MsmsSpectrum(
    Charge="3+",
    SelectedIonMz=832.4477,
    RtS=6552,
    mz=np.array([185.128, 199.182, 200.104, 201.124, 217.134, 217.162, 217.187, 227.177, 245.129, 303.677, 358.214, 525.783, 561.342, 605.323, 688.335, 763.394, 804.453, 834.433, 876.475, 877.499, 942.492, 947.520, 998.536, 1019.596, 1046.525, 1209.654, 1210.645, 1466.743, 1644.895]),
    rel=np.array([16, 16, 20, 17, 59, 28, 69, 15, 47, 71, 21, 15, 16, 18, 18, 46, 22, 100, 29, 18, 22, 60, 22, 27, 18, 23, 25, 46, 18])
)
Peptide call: DKLHQLSLDEAANLLASDGMLIK, 60% / none of these, 40%
Measured neutral mass: 2494.321 Da
Marked peaks:
ion	m/z
y8	834.43
y9	947.52
y7	763.39
int(MLI)	358.21
y5	561.34
b9++	525.78

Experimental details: Species sampled: Streptococcus mutans serotype C. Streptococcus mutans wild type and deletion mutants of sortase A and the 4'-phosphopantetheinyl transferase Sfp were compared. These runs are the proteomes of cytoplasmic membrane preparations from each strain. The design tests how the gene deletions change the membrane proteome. Sample details: material: cytoplasmic membrane; medium: Terleckyj defined medium; genotype: wild type. Proteins were cut into peptides with trypsin. Source instrument: Q Exactive HF.